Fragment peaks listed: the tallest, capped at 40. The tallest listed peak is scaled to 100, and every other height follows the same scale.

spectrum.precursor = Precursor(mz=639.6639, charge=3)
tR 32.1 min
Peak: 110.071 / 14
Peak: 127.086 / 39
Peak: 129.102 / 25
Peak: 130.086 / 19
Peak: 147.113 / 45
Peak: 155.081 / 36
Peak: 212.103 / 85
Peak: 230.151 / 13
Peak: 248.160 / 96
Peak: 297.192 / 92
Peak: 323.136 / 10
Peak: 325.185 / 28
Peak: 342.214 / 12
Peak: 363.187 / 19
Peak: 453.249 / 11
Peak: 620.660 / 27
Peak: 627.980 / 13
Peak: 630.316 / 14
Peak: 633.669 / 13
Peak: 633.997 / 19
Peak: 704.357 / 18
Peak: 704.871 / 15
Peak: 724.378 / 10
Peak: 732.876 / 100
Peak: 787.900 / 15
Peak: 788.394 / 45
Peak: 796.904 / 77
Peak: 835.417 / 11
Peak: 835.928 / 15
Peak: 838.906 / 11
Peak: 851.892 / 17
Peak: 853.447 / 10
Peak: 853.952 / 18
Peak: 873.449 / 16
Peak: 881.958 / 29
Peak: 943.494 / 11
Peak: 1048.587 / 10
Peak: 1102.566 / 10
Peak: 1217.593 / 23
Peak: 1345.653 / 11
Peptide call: GPGLQGGSAGSPARFTIDTK 0.99
Modifications: none | Theoretical neutral mass: 1915.9752 Da | Precursor mass error: -2.8 ppm | Bonds covered: 9 of 19 | Species: Homo sapiens | Order taken from the database: G6-S11, P12-I17
Assignments:
127.086: a2
129.102: y1-H2O
130.086: y1-NH3
147.113: y1
155.081: b2
212.103: b3
230.151: y2-H2O
248.160: y2
297.192: a4
325.185: b4
363.187: y3
453.249: b5
620.660: y19+++
732.876: y15++
787.900: y16-H2O++
788.394: y16-NH3++
796.904: y16++
835.417: b18++
853.447: y17++
853.952: y17++ M+1
873.449: y18-NH3++
881.958: y18++
1048.587: y9

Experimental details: The sample comes from Homo sapiens. Which fragmentation method? HCD.